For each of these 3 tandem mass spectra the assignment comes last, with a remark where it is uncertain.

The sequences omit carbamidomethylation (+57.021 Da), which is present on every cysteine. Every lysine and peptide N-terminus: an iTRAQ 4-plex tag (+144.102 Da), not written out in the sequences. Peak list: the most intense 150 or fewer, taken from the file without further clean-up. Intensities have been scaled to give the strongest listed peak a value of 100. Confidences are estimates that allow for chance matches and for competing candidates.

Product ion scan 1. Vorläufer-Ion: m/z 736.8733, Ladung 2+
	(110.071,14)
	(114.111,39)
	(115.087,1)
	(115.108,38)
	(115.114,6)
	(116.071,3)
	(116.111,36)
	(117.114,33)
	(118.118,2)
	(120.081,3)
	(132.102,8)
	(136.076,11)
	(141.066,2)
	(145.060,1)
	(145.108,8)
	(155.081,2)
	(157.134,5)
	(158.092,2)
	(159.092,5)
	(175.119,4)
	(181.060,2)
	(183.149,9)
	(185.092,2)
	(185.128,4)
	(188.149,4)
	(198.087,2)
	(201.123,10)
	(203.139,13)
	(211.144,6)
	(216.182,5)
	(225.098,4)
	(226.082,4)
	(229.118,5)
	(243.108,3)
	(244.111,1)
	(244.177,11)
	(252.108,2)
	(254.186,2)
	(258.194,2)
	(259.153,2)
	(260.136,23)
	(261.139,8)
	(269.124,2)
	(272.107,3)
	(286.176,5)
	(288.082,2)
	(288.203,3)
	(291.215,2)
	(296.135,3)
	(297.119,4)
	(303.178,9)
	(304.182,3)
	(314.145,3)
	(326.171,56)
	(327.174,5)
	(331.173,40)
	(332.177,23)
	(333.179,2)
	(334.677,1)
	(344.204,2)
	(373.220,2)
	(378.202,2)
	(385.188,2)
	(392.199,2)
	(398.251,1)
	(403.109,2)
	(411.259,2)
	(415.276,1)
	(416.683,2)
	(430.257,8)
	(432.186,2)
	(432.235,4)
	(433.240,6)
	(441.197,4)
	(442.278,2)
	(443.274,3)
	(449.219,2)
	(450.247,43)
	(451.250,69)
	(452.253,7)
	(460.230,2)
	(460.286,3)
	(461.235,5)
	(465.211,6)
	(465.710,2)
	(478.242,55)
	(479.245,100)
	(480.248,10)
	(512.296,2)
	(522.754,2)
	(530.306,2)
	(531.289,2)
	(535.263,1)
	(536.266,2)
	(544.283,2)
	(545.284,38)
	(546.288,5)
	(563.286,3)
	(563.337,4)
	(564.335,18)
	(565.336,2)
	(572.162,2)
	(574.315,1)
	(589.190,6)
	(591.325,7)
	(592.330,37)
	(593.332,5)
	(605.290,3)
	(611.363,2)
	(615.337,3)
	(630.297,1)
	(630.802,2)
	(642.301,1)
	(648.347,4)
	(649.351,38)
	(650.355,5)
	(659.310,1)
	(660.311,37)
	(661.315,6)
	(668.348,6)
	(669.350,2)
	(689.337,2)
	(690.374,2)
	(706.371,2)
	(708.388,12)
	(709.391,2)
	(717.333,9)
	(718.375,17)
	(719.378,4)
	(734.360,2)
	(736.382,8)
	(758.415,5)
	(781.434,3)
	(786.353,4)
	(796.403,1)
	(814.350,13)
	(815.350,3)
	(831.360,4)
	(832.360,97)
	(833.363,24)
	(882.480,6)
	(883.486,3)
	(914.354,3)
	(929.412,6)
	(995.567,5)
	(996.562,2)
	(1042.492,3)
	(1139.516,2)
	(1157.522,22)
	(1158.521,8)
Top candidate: none found

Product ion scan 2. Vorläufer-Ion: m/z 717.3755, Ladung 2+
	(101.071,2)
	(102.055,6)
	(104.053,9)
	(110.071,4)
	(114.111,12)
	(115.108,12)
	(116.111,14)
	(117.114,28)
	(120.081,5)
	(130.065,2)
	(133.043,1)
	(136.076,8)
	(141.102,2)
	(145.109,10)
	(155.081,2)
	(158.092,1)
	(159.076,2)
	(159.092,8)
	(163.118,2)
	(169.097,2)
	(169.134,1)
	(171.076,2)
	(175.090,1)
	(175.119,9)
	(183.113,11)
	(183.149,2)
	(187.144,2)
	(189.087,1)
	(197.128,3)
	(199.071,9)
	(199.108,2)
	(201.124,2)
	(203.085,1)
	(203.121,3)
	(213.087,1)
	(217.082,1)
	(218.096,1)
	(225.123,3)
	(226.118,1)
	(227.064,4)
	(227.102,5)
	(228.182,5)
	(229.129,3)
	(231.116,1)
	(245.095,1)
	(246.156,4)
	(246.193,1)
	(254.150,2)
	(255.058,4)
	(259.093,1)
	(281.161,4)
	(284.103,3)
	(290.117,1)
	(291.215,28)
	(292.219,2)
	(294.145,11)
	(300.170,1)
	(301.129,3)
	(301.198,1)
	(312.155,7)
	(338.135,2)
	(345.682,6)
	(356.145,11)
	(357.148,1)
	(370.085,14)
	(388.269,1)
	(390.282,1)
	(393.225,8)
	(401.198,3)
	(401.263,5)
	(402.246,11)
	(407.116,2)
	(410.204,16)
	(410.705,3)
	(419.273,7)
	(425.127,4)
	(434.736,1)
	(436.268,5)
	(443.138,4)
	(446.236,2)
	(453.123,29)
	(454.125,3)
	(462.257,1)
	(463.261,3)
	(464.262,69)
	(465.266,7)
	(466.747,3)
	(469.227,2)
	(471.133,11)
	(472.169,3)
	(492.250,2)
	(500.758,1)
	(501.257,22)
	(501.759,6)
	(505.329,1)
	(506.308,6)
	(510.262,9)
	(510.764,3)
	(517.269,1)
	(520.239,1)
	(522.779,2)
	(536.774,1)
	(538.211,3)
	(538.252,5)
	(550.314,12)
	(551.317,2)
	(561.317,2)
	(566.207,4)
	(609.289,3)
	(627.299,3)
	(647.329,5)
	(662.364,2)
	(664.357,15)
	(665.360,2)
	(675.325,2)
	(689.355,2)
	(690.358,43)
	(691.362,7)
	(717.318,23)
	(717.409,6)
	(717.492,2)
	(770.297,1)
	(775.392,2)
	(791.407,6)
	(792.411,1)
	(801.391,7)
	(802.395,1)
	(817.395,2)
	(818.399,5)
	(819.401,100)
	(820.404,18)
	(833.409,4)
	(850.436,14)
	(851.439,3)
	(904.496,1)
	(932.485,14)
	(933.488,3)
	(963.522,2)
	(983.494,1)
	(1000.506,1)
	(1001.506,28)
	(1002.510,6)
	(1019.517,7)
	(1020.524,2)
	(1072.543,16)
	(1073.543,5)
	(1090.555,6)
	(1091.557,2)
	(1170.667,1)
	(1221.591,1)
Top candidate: no reliable match

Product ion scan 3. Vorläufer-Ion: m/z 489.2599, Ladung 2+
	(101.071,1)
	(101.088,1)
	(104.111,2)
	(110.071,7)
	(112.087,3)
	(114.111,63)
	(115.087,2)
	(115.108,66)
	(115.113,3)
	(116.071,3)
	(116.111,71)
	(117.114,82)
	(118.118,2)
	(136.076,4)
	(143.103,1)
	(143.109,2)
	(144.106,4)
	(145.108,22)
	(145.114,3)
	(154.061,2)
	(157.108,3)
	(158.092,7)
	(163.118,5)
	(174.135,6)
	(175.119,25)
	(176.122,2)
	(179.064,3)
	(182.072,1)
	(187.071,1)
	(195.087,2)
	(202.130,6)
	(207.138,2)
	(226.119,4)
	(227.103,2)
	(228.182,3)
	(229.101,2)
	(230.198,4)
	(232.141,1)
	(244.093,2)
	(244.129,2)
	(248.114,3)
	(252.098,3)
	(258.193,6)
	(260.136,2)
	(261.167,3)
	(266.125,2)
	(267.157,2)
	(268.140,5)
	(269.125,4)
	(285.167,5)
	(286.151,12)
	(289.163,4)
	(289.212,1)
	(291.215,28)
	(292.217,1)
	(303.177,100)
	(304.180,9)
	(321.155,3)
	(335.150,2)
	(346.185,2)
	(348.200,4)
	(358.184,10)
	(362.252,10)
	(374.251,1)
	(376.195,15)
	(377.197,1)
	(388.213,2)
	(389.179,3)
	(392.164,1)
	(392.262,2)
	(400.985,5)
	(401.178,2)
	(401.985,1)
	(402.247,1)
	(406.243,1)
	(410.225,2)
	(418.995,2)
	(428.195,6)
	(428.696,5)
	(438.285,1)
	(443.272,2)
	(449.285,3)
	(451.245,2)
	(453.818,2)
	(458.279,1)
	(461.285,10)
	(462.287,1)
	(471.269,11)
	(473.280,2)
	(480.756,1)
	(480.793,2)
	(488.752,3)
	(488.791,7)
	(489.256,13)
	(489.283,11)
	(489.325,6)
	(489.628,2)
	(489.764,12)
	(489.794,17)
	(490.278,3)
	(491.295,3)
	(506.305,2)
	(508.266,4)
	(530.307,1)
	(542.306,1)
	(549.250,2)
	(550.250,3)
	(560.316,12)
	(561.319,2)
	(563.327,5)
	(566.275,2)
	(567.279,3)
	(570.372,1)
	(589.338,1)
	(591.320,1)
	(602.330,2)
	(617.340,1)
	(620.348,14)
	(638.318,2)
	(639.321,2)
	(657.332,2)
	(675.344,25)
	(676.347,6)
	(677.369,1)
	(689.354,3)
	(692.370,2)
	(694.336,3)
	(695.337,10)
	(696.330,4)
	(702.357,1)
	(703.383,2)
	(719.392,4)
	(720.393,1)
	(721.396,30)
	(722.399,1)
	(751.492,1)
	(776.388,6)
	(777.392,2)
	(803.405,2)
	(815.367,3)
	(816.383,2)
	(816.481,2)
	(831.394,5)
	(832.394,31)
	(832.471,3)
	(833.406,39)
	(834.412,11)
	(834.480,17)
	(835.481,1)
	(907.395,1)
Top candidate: GSSLADQR
Estimated probability: 0.70
Other possibilities: other (confidence 0.30)
Interpreted peaks: y1+ = 175.119, y2+ = 303.177, y5+ = 602.330, y6+ = 689.354, y7+ = 776.388, b1+ = 202.130, b2+ = 289.163, b3+ = 376.195, b5+ = 560.316, b6+ = 675.344, b7+ = 803.405, y1-H2O+ = 157.108, y1-NH3+ = 158.092, y2-H2O+ = 285.167, y2-NH3+ = 286.151, y3-NH3+ = 401.178, b3-H2O+ = 358.184, b4-H2O+ = 471.269, b5-H2O+ = 542.306, b6-H2O+ = 657.332, a1+ = 174.135, a2+ = 261.167, a3+ = 348.200, imm. Q = 101.071, imm. R-NH3 = 112.087, intact tag = 145.108, reporter = 114.111, reporter = 115.108, reporter = 115.113, reporter = 116.111, reporter = 117.114, reporter 13C = 118.118, y1+ 13C = 176.122, y2+ 13C = 304.180, b3+ 13C = 377.197, b5+ 13C = 561.319, b6+ 13C = 676.347, y7+ 13C = 777.392

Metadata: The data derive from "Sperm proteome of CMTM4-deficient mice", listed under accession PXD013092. Species: Mus musculus. Recorded for this sample: material: sperm; itraq mix: Cmtm4 knockout and wild type. Protease used: trypsin. Instrument | Q Exactive.